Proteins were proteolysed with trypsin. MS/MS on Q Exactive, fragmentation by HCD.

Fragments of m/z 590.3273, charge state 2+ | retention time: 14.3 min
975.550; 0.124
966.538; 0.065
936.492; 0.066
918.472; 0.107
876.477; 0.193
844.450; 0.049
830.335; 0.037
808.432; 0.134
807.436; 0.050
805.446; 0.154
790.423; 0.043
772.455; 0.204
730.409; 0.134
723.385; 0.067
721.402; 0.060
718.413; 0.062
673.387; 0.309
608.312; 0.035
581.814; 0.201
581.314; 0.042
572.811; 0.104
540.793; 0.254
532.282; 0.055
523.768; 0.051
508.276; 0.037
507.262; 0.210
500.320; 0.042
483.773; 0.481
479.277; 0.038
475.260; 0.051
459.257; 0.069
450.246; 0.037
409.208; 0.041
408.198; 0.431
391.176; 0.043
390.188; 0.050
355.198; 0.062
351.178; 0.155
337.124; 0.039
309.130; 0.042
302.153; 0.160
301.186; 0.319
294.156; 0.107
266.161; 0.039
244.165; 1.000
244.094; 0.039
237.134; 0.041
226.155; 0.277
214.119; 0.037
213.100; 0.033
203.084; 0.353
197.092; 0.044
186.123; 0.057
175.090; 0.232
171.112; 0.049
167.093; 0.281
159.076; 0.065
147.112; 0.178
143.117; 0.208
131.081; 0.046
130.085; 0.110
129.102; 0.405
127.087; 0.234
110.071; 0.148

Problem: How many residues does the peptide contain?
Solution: Its length is 10 residues.

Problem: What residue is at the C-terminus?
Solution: Lysine (K).

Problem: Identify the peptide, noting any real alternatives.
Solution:
- VNH[Carbamidomethyl]VTLSQPK: 90%

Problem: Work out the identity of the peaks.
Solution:
| m/z | ion |
|---|---|
| 110.071 | imm H |
| 129.102 | y1-H2O |
| 130.085 | y1-NH3 |
| 147.112 | y1 |
| 186.123 | a2 |
| 197.092 | b2-NH3 |
| 214.119 | b2 |
| 226.155 | y2-H2O |
| 244.165 | y2 |
| 266.161 | int(H[Carbamidomethyl]V-CO) |
| 294.156 | int(H[Carbamidomethyl]V) |
| 309.130 | int(NH[Carbamidomethyl]) |
| 355.198 | y3-NH3 |
| 390.188 | b3-H2O |
| 391.176 | b3-NH3 |
| 408.198 | b3 |
| 459.257 | y4 |
| 475.260 | y8-NH3(2+) |
| 483.773 | y8(2+) |
| 507.262 | b4 |
| 508.276 | b9-H2O(2+) |
| 532.282 | y9-NH3(2+) |
| 540.793 | y9(2+) |
| 581.314 | p-H2O(2+) |
| 581.814 | p-NH3(2+) |
| 608.312 | b5 |
| 673.387 | y6 |
| 721.402 | b6 |
| 772.455 | y7 |
| 790.423 | b7-H2O |
| 808.432 | b7 |
| 918.472 | b8-H2O |
| 936.492 | b8 |
| 966.538 | y8 |

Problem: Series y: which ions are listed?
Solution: y1, y2, y4, y6, y7, y8 and y9.

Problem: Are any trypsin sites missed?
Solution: Missed sites: 0.

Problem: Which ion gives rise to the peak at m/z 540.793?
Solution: Identity of m/z 540.793: y9(2+) - the last 9 residues (NHVTLSQPK), charge 2+.

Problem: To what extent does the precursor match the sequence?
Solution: The error is -0.6 ppm, given a calculated m/z of 590.3277.